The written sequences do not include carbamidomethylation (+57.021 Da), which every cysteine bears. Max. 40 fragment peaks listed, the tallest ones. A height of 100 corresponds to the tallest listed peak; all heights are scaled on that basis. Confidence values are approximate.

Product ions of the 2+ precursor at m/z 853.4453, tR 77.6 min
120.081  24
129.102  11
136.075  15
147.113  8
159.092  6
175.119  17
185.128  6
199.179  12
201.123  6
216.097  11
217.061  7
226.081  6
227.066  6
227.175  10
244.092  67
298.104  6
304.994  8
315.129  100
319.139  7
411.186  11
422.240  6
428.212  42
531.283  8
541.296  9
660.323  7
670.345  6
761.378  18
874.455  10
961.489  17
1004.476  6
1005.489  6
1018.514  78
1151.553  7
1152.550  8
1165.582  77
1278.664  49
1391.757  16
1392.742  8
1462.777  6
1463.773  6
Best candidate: NEALLFGSLTR[Deamidated]EQAR (confidence 99%)
Modifications: citrullination on R11 | Monoisotopic mass: 1704.8795 Da | Precursor mass error: -2.0 ppm | Observed mass: 1704.876 Da
Peak identities: {"y1": 175.12, "y6": 761.38, "y7": 874.46, "y8": 961.49, "y9": 1018.51, "y10": 1165.58, "y11": 1278.66, "y12": 1391.76, "y13": 1462.78, "b2": 244.09, "b3": 315.13, "b4": 428.21, "b5": 541.30, "b2-H2O": 226.08, "b2-NH3": 227.07, "b3-NH3": 298.10, "b4-NH3": 411.19, "b6-H2O": 670.35, "a2": 216.10, "internal AL": 185.13, "internal LL-CO": 199.18, "internal SL": 201.12, "internal LL": 227.18, "imm. F": 120.08, "y13 isotope": 1463.77}

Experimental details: Digestion was done with trypsin. Mass spectrometer Q Exactive HF-X, fragmentation HCD.